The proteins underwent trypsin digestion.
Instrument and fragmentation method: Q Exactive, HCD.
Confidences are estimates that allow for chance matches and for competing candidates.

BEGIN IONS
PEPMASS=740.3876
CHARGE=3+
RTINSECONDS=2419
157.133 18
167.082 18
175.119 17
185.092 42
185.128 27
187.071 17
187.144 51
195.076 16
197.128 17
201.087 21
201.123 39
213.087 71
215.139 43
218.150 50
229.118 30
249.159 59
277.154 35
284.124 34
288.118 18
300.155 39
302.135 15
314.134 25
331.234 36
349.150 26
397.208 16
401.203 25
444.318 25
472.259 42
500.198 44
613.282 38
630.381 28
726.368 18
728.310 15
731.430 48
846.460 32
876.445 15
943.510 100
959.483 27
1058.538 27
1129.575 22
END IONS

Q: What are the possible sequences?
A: LYGQTLAETLADPDTGEIIAK
Estimated probability: 99%

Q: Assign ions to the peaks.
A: {"157.133": "internal-LA-CO", "185.092": "internal-DP-CO", "185.128": "internal-LA", "187.071": "internal-AD", "187.144": "internal-TL-CO", "197.128": "internal-TL-H2O", "201.087": "internal-AE", "201.123": "y2-NH3", "213.087": "internal-DP", "215.139": "internal-TL", "218.150": "y2", "249.159": "a2", "277.154": "b2", "284.124": "internal-ADP", "288.118": "internal-TGE", "300.155": "internal-LAD", "302.135": "internal-AET", "314.134": "internal-PDT", "331.234": "y3", "349.150": "internal-YGQ", "397.208": "internal-LADP", "401.203": "internal-TLAD", "444.318": "y4", "472.259": "y9 2+", "500.198": "internal-PDTGE", "613.282": "internal-PDTGEI", "630.381": "y6", "731.430": "y7", "846.460": "y8", "876.445": "b8", "943.510": "y9", "959.483": "b9-H2O", "1058.538": "y10", "1129.575": "y11"}

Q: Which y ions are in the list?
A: y2, y3, y4, y6, y7, y8, y9, y10 and y11.

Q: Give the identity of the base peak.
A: That peak, m/z 943.510, is y9: the last 9 residues (PDTGEIIAK), charge 1+.

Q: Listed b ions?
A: b2 and b8.